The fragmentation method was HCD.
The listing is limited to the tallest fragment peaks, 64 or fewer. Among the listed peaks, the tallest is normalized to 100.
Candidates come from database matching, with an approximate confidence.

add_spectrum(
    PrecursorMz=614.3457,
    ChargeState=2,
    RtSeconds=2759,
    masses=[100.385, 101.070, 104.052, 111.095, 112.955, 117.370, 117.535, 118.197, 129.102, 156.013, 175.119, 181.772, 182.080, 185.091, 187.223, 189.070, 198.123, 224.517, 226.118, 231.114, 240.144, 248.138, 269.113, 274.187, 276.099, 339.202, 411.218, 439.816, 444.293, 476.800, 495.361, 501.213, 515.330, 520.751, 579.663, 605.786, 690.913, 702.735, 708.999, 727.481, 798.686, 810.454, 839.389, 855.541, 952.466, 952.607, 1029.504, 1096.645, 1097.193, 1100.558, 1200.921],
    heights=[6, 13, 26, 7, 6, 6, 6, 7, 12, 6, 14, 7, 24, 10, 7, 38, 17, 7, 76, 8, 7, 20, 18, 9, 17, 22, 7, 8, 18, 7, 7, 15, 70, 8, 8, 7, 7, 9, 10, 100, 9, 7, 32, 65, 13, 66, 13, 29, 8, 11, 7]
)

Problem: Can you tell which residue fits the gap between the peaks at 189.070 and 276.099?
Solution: Spacing 87.029 -> serine (S), residue mass 87.032.

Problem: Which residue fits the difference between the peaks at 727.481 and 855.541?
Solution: The separation is 128.060, consistent with glutamine (Q) at residue mass 128.059.

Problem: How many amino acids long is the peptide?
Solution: 12 amino acid residues.

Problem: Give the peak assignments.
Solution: {"175.119": "y(1) +R", "274.187": "y(2) +V", "444.293": "y(4) +AV", "515.330": "y(5) +A", "727.481": "y(7) +LV", "855.541": "y(8) +Q", "476.800": "y(9)^2 +P", "1096.645": "y(11) +GS", "189.070": "b(2) +MG", "276.099": "b(3) +S", "501.213": "b(5) +PQ", "185.091": "int. SP", "198.123": "int. PQ-CO", "226.118": "int. PQ", "339.202": "int. PQL", "101.070": "imm(Q)", "104.052": "imm(M)"}

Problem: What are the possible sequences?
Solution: MGSPQLVAAVVR, probability 99%